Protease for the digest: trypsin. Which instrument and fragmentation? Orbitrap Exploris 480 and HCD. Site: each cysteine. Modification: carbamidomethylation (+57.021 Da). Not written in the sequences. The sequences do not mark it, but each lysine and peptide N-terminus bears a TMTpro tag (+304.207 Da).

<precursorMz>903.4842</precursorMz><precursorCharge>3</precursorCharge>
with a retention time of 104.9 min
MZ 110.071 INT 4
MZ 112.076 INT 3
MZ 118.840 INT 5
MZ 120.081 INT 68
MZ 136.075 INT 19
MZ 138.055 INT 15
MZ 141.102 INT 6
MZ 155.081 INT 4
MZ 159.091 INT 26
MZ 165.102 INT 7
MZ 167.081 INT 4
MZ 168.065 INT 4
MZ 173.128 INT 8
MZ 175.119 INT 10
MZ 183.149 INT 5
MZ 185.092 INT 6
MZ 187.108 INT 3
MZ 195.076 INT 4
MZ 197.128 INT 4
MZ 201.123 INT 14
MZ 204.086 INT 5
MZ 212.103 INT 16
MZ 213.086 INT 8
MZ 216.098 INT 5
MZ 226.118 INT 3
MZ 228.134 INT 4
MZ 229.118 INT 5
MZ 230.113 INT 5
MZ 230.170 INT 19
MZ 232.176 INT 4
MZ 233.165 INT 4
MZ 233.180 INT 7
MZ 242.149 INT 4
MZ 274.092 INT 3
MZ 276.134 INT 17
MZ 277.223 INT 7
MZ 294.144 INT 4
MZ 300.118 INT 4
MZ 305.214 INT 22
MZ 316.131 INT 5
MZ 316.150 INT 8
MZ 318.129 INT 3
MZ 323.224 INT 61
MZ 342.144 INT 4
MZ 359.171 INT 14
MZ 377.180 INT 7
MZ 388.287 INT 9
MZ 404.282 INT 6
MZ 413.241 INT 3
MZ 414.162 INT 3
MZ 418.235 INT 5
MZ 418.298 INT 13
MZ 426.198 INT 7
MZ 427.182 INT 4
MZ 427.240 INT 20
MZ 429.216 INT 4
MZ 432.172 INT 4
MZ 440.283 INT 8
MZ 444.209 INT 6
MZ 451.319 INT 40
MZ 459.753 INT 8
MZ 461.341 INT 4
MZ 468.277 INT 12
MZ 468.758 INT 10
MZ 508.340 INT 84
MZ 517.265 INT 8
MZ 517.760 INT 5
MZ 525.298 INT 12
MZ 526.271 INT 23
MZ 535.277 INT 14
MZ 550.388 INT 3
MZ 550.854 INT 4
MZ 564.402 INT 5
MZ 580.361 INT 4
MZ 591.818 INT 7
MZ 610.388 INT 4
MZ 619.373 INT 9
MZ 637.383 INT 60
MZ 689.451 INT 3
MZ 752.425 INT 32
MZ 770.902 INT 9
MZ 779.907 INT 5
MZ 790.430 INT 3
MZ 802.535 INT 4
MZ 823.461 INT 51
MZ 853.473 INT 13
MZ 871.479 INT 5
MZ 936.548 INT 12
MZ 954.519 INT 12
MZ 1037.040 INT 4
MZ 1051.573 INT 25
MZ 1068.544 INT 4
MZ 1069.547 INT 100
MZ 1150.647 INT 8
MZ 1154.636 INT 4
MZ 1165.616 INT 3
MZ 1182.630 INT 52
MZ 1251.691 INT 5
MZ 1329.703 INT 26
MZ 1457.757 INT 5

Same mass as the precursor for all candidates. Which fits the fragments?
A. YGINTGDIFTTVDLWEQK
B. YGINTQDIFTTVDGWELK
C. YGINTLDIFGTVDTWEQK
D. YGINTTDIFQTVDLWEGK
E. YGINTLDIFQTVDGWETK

D: YGINTTDIFQTVDLWEGK.

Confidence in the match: 0.99
Annotated peaks: [(1069.547, "b7"), (508.340, "y2"), (120.081, "imm. F"), (637.383, "y3"), (1182.630, "b8"), (823.461, "y4"), (451.319, "y1"), (752.425, "b4"), (159.091, "imm. W"), (1329.703, "b9"), (1051.573, "y6"), (305.214, "cleaved tag"), (136.075, "imm. Y"), (276.134, "int(FQ)"), (212.103, "int(QT-H2O)"), (359.171, "int(FQT-H2O)"), (201.123, "int(TV)"), (853.473, "b5"), (954.519, "b6"), (936.548, "y5"), (468.277, "b1"), (525.298, "b2"), (619.373, "y3-H2O"), (316.150, "int(TVD)"), (1150.647, "y7"), (440.283, "a1"), (173.128, "int(TV-CO)"), (377.180, "int(FQT)"), (444.209, "int(QTVD)"), (1457.757, "b10"), (216.098, "int(NT)"), (1251.691, "y8"), (229.118, "int(DI)"), (316.131, "int(WE)"), (230.113, "int(QT)"), (1154.636, "a8"), (228.134, "int(IN)"), (300.118, "int(TTD-H2O)"), (610.388, "a3"), (432.172, "int(NTTD)"), (429.216, "int(LWE)"), (318.129, "int(TTD)")]